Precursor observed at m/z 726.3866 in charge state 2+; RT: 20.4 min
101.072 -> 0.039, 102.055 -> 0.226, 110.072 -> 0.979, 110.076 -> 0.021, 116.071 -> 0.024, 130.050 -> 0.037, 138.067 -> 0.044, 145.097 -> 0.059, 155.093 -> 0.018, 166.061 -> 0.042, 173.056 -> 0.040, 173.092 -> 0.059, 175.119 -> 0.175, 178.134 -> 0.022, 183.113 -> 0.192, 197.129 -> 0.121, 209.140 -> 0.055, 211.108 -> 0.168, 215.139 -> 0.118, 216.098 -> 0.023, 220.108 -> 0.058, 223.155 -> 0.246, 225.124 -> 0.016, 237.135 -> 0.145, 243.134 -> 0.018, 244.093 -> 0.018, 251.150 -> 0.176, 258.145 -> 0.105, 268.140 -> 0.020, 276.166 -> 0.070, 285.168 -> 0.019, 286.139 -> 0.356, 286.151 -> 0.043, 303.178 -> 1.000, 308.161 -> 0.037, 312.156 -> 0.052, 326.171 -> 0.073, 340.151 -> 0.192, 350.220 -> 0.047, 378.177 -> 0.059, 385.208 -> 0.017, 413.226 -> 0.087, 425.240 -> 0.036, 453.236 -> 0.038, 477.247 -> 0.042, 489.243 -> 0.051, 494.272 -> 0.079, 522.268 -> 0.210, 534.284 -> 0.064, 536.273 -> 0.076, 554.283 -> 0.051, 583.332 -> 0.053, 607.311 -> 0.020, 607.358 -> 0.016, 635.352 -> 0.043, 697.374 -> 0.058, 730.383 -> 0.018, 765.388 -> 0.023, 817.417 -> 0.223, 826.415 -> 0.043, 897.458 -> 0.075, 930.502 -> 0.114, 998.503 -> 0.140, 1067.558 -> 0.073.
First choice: DGLVHISQIADQR
Estimated probability: 99%
Mass error: +4.0 ppm
Intensity explained: 64%
Backbone bonds with an ion: 9 of 12
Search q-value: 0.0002
From protein: Polyribonucleotide nucleotidyltransferase (pnp, A0ABR9Z6Z0)
Protein's organism: Vibrio anguillarum
Neutral mass: 1450.759 Da
Marked peaks: y1 = 175.119; y2 = 303.178; y4 = 489.243; y6 = 730.383; y7 = 817.417; y8 = 930.502; y9 = 1067.558; y9++ = 534.284; b2 = 173.056; b3 = 286.139; b4 = 385.208; b5 = 522.268; b6 = 635.352; y2-H2O = 285.168; y2-NH3 = 286.151; a3 = 258.145; a5 = 494.272; a6 = 607.358; internal VH-CO = 209.140; internal SQ = 216.098; internal HI-CO = 223.155; internal VH = 237.135; internal DQ = 244.093; internal HI = 251.150; internal LVH = 350.220; imm. Q = 101.072; imm. H = 110.072

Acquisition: Species sampled: Vibrio anguillarum. Proteins were proteolysed with trypsin. Spectra were recorded on Q Exactive using HCD fragmentation.